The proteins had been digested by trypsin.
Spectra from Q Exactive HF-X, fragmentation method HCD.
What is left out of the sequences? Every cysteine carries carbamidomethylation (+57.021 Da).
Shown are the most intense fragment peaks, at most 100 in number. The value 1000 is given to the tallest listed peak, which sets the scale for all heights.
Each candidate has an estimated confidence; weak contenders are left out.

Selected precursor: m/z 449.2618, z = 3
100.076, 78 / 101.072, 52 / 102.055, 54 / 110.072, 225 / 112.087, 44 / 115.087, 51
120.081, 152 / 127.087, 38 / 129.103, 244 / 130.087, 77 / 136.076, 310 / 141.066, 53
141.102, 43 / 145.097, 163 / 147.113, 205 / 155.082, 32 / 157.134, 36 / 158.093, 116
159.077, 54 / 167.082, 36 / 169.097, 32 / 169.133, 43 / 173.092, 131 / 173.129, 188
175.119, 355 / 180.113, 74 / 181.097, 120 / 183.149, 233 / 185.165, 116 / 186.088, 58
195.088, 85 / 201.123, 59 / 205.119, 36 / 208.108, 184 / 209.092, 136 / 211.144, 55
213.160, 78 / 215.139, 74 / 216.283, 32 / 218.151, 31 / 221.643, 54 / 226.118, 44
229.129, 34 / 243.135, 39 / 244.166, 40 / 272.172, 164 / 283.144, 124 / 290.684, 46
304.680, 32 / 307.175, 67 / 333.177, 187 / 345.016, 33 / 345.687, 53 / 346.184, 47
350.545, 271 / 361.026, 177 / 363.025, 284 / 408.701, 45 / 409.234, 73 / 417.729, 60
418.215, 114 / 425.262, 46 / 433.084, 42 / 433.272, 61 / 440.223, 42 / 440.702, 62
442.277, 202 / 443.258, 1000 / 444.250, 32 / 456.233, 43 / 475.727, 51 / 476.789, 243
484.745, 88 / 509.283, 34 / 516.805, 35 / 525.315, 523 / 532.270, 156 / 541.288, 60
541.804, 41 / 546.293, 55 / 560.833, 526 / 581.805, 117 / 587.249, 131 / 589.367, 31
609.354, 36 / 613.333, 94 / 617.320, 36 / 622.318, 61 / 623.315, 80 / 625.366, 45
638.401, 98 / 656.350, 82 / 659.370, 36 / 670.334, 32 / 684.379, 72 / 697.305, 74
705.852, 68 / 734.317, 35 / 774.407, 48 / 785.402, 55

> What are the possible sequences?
{"QPAPSARPVPVAR": "99%"}

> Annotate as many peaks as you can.
175.119 y(1), 442.277 y(4), 221.643 y(4)++, 638.401 y(6), 433.272 y(8)++, 476.789 y(9)++, 525.315 y(10)++, 350.545 y(10)+++, 560.833 y(11)++, 609.354 y(12)++, 226.118 b(2), 158.093 y(1)-NH3, 229.129 y(2)-NH3, 516.805 y(10)-NH3++, 208.108 b(2)-H2O, 209.092 b(2)-NH3, 345.687 b(7)-H2O++, 541.804 b(11)-H2O++, 101.072 a(1), 443.258 precursor-H2O+++, 509.283 int PSARP, 112.087 R-NH3 immonium